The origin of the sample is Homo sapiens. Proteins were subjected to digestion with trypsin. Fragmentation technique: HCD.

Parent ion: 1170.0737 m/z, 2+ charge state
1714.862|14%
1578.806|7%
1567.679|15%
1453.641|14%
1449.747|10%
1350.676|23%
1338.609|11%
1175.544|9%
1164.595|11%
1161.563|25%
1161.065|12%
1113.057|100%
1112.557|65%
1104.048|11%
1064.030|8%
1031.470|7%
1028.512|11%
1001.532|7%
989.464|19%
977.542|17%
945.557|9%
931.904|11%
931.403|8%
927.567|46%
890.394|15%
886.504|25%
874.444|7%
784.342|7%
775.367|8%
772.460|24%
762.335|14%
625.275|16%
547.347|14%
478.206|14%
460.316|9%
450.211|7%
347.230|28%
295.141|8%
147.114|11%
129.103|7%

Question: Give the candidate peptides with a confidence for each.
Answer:
* DPAGHFHQVWYDNPQSISLK, 99%

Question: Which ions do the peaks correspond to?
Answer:
ion	m/z
y1	147.11
y3	347.23
y4	460.32
y5	547.35
y7	772.46
y8	886.50
y9	1001.53
y10	1164.60
y11	1350.68
y12	1449.75
y14	1714.86
y17²⁺	1028.51
y18²⁺	1064.03
y19²⁺	1112.56
b5	478.21
b6	625.28
b7	762.34
b8	890.39
b9	989.46
b10	1175.54
b11	1338.61
b12	1453.64
b13	1567.68
b13²⁺	784.34
y1-H2O	129.10
y19-NH3²⁺	1104.05
b16-H2O²⁺	931.40
b16-NH3²⁺	931.90
b18-H2O²⁺	1031.47
a5	450.21
prec-H2O²⁺	1161.07
prec-NH3²⁺	1161.56
y19²⁺+i	1113.06

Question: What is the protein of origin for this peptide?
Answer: Di-N-acetylchitobiase (CTBS, Q01459), residues 320 to 339.

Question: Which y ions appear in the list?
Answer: y1, y3, y4, y5, y7, y8, y9, y10, y11, y12, y14, y17, y18 and y19.

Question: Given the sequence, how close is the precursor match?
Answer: The computed m/z is 1170.0638; the error is therefore +8.4 ppm.